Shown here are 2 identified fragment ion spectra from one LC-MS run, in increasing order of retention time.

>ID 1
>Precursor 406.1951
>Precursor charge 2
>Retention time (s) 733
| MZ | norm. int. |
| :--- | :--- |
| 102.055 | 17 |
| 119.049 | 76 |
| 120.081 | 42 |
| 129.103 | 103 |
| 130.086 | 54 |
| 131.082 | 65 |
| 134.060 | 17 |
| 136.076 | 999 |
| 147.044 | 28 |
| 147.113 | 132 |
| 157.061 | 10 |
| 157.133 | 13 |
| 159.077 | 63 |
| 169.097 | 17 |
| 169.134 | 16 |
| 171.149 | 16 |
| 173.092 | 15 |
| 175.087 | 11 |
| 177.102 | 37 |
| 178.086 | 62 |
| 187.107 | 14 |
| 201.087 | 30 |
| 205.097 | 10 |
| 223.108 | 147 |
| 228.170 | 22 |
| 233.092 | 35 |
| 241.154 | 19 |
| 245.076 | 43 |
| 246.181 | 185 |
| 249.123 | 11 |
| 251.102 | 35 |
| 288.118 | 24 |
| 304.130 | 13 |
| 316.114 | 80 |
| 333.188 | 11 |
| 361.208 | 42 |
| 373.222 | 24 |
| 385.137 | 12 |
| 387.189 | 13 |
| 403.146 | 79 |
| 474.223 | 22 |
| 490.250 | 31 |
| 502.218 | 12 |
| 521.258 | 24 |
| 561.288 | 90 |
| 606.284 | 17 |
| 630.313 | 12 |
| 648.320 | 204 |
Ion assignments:
* 147.113 = y(1) +K
* 246.181 = y(2) +V
* 361.208 = y(3) +D
* 490.250 = y(4) +E
* 561.288 = y(5) +A
* 648.320 = y(6) +S
* 251.102 = b(2) +YS
* 129.103 = y(1)-H2O
* 130.086 = y(1)-NH3
* 228.170 = y(2)-H2O
* 630.313 = y(6)-H2O
* 233.092 = b(2)-H2O
* 304.130 = b(3)-H2O
* 223.108 = a(2)
* 131.082 = SA-CO internal
* 159.077 = SA internal
* 173.092 = AE-CO internal
* 201.087 = AE internal
* 245.076 = ED internal
* 288.118 = SAE internal
* 316.114 = AED internal
* 403.146 = SAED internal
* 102.055 = imm. E
* 136.076 = imm. Y
Best hit: YSAEDVK
Assignment confidence: very high, 98%
Close rivals: nothing close
Mass error: -0.4 ppm | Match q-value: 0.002 | Observed mass: 810.376 Da

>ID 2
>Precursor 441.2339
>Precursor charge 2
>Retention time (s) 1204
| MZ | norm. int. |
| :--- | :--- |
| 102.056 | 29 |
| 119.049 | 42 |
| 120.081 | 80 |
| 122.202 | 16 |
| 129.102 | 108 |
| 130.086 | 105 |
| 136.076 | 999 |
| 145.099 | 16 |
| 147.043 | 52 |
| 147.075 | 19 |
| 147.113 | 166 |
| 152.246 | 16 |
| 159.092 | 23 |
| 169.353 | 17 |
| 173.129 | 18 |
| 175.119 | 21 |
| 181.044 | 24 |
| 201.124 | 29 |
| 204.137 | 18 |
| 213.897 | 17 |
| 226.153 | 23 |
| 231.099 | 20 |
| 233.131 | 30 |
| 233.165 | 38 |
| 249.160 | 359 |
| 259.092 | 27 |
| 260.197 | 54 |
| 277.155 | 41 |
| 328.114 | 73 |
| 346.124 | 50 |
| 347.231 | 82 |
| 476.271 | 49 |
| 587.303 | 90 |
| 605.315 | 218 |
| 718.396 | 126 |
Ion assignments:
* 147.113 = y(1) +K
* 260.197 = y(2) +L
* 347.231 = y(3) +S
* 476.271 = y(4) +E
* 605.315 = y(5) +E
* 718.396 = y(6) +I
* 277.155 = b(2) +YI
* 129.102 = y(1)-H2O
* 130.086 = y(1)-NH3
* 587.303 = y(5)-H2O
* 249.160 = a(2)
* 173.129 = SL-CO internal
* 201.124 = SL internal
* 231.099 = EE-CO internal
* 259.092 = EE internal
* 328.114 = EES-H2O internal
* 346.124 = EES internal
* 102.056 = imm. E
* 136.076 = imm. Y
Best hit: YIEESLK
Assignment confidence: very high, 98%
Close rivals: nothing close
Mass error: -1.1 ppm | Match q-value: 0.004 | Observed mass: 880.453 Da

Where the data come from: Digestion enzyme: trypsin. The peptide ions were fragmented by HCD; the mass spectrometer was Q Exactive HF.